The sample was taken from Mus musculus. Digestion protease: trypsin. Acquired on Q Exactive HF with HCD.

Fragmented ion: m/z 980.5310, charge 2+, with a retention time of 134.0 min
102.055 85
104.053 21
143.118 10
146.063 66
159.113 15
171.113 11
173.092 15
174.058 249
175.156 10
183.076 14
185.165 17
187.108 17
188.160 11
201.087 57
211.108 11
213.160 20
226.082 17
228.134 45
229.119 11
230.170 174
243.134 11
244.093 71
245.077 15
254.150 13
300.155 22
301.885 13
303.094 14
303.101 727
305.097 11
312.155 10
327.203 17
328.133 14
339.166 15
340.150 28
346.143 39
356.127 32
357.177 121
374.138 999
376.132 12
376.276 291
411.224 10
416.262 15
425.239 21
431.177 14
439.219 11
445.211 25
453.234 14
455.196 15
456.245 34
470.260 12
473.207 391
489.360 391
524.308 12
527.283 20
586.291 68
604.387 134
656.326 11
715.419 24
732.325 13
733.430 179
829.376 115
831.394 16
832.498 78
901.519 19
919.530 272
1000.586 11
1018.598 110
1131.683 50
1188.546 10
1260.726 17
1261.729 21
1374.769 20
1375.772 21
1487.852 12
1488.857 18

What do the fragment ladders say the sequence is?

The precursor ion at m/z 980.5310 carries charge 2+, so its neutral mass is 1959.047 Da.

y-ion series, C-terminus onward, starting at 19.018 (water plus a proton):
y1 376.276: +357.258 = K(+229.16)
y2 489.360: +113.084 = L/I
y3 604.387: +115.027 = D
y4 733.430: +129.043 = E
y5 832.498: +99.068 = V
y6 919.530: +87.032 = S
y7 1018.598: +99.068 = V
y8 1131.683: +113.085 = L/I
y9 1260.726: +129.043 = E
y10 1374.769: +114.043 = N
y11 1487.852: +113.083 = L/I
Step from the final y ion to the whole peptide (MH+): 472.20 = an unassigned stretch

b series, N-terminal end first, starting from the mass of a proton (1.007):
b1 174.058: +173.051 = M with the terminal +42.01
b2 303.101: +129.043 = E
b3 374.138: +71.037 = A
b4 473.207: +99.069 = V
b5 586.291: +113.084 = L/I
b7 829.376: +243.085 = a mass that would fit D + Q, or E + N, or G + W

The sequence assigned to this spectrum is [Acetyl]-MEAVLNELVSVEDLK[TMT6plex], and its computed mass is 1959.044 Da. These steps cannot tell L from I.

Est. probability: 99%
Ions assigned:
m/z 376.276: y1
m/z 489.360: y2
m/z 604.387: y3
m/z 733.430: y4
m/z 832.498: y5
m/z 919.530: y6
m/z 1018.598: y7
m/z 1131.683: y8
m/z 1260.726: y9
m/z 1374.769: y10
m/z 1487.852: y11
m/z 174.058: b1
m/z 303.101: b2
m/z 374.138: b3
m/z 473.207: b4
m/z 586.291: b5
m/z 829.376: b7
m/z 715.419: y4-H2O
m/z 901.519: y6-H2O
m/z 1000.586: y7-H2O
m/z 356.127: b3-H2O
m/z 455.196: b4-H2O
m/z 146.063: a1
m/z 346.143: a3
m/z 445.211: a4
m/z 143.118: AV-CO internal
m/z 159.113: VS-CO internal
m/z 171.113: AV internal
m/z 173.092: EA-CO internal
m/z 183.076: EA-H2O internal
m/z 185.165: VL-CO internal
m/z 187.108: VS internal
m/z 201.087: EA internal
m/z 211.108: VE-H2O internal
m/z 213.160: VL internal
m/z 226.082: NE-H2O internal
m/z 228.134: LN internal
m/z 229.119: VE internal
m/z 243.134: EL internal
m/z 244.093: NE internal
m/z 245.077: ED internal
m/z 300.155: EAV internal
m/z 327.203: VLN internal
m/z 339.166: LNE-H2O internal
m/z 357.177: LNE internal
m/z 431.177: SVED internal
m/z 456.245: VLNE internal
m/z 470.260: LNEL internal
m/z 102.055: immonium E
m/z 104.053: immonium M
m/z 230.170: whole tag
m/z 1261.729: y9+i
m/z 1375.772: y10+i
m/z 1488.857: y11+i